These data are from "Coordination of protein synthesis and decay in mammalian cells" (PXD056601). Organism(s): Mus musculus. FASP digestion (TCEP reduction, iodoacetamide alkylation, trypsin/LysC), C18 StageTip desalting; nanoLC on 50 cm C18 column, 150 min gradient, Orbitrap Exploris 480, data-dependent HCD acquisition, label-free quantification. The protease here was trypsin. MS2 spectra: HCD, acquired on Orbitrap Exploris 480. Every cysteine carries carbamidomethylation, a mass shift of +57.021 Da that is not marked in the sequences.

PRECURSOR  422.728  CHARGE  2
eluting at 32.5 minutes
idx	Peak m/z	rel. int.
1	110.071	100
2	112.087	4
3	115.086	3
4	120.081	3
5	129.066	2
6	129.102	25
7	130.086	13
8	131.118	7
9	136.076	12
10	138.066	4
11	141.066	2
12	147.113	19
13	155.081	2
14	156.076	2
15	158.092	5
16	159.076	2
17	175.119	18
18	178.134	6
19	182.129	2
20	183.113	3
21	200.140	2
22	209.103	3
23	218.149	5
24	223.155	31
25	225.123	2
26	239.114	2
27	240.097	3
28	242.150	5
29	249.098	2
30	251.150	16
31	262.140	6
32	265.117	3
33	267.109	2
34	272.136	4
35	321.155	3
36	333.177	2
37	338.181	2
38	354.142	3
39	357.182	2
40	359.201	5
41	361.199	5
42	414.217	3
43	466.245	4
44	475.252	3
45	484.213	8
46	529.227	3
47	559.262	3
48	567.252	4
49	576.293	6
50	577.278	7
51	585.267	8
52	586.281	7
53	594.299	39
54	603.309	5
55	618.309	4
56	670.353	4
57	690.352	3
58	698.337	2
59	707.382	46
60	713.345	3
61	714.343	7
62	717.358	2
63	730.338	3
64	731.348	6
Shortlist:
- RDPDTLK	0.75
- LQQNVDK	0.15
Observed mass: 843.441 Da
Fragment ions under the best match: y1 = 147.113, b2 = 272.136, b4 = 484.213, b5 = 585.267, b6 = 698.337, y1-H2O = 129.102, y1-NH3 = 130.086, y6-H2O = 670.353, b5-H2O = 567.252, prec-NH3 2+ = 414.217, imm(R-NH3) = 112.087